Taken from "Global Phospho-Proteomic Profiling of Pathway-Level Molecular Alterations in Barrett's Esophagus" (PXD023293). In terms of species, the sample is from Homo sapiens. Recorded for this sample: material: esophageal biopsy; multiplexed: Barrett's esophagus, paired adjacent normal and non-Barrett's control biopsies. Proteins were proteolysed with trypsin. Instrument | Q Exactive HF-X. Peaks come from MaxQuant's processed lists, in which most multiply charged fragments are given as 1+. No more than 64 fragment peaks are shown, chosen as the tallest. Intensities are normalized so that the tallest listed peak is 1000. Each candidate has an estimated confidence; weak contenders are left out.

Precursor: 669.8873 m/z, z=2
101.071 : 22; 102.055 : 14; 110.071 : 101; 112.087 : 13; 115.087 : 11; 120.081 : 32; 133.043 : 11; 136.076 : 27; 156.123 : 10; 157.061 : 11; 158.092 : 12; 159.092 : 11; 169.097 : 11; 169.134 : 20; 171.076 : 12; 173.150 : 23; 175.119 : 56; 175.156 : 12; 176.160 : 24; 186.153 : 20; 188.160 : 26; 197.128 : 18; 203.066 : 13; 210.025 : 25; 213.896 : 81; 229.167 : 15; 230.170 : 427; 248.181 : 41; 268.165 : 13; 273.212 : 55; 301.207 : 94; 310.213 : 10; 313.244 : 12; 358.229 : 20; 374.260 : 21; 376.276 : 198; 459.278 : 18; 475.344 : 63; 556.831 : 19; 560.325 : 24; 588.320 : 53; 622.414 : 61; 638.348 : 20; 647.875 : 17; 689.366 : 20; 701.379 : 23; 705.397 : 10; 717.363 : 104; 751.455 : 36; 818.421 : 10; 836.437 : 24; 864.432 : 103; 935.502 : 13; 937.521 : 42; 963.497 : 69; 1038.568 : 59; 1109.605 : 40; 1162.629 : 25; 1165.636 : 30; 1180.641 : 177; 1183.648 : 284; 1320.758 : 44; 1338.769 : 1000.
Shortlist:
- (+229.16)-ATGEEFVK(+229.16), probability 99%
Calculated mass: 1337.7597 Da
Bonds covered: 7 of 7
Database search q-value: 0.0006
Organism: Homo sapiens
Neutral mass: 1337.760 Da
Fragment annotation:
imm. E	102.06
imm. F	120.08
intact tag	230.17
a1	273.21
b1	301.21
a2	374.26
y1	376.28
b3	459.28
y2	475.34
a4	560.33
b4	588.32
y3	622.41
a5	689.37
b5	717.36
y4	751.46
a6	836.44
b6	864.43
a7	935.50
y6	937.52
b7	963.50
y7	1038.57
p	1338.77